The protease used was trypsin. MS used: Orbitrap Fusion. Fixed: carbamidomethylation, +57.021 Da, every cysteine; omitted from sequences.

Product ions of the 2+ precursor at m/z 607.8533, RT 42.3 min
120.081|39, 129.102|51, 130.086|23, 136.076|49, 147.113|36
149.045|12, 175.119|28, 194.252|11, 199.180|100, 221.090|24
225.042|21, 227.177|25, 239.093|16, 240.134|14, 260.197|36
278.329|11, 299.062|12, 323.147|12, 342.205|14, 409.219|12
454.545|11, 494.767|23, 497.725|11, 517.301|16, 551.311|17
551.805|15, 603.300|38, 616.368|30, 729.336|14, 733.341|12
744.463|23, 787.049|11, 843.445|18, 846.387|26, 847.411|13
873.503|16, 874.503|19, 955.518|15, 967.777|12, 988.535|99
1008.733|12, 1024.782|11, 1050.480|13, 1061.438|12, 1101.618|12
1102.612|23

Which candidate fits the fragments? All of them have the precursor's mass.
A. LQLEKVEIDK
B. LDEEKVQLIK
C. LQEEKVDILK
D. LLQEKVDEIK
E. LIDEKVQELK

Choose E, LIDEKVQELK. b and y ions matched to peaks: 3 for A, 5 for B, 5 for C, 8 for D and 13 for E.

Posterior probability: 99%
Assigned peaks: y1 at 147.113; y2 at 260.197; y4 at 517.301; y5 at 616.368; y6 at 744.463; y7 at 873.503; y8 at 988.535; y8^2 at 494.767; y9 at 1101.618; y9^2 at 551.311; b2 at 227.177; b3 at 342.205; b8 at 955.518; y1-H2O at 129.102; y1-NH3 at 130.086; a2 at 199.180